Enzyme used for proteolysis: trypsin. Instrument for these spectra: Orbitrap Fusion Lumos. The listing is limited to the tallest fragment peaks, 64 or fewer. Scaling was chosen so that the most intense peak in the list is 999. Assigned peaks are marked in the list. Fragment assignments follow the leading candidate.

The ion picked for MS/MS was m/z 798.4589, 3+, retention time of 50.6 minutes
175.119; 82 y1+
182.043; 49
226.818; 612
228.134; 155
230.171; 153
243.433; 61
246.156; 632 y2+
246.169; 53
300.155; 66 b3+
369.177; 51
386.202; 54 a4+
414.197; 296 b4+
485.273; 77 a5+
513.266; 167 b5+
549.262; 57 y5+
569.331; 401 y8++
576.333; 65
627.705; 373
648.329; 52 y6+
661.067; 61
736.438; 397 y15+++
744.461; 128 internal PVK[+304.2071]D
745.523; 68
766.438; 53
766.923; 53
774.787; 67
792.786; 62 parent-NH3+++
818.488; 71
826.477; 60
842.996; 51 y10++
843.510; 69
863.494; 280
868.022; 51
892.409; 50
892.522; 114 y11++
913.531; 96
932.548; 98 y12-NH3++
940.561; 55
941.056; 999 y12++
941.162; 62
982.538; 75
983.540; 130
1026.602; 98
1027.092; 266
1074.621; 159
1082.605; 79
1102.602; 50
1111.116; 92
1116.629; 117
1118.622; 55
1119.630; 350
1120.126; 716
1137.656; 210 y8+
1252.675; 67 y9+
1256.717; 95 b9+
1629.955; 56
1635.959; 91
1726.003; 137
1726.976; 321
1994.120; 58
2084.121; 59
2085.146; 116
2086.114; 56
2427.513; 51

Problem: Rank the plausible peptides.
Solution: ADLNVPVK[+304.2071]DGK[+304.2071]VTSDAR
Estimated probability: 99%